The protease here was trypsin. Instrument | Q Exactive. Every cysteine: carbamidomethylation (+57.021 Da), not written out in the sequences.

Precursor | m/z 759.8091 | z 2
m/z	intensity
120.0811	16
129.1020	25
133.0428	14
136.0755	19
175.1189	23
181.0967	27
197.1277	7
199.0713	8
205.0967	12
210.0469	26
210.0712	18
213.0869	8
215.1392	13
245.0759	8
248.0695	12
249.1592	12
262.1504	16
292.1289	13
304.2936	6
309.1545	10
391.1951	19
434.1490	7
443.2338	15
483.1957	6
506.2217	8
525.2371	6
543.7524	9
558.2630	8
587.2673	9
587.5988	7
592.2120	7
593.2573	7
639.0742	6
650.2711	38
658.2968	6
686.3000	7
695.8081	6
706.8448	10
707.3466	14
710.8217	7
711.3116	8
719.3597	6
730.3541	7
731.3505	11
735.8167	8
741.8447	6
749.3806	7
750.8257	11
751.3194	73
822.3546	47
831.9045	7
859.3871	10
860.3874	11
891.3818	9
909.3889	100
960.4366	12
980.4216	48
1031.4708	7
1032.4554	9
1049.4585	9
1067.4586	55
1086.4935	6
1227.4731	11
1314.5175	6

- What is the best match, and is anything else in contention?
  1. FGSCSASATGSDESR, confident, 99%

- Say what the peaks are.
  F immonium (120.0811); C(cam) immonium (133.0428); y1 (175.1189); b2 (205.0967); internal DE (245.0759); internal SC (248.0695); y2 (262.1504); b3 (292.1289); y3 (391.1951); b4-H2O (434.1490); y4 (506.2217); b6-H2O (592.2120); y5 (593.2573); y6 (650.2711); y7 (751.3194); y8 (822.3546); y9-H2O (891.3818); y9 (909.3889); y10 (980.4216); y11-H2O (1049.4585); y11 (1067.4586); y12 (1227.4731); y13 (1314.5175)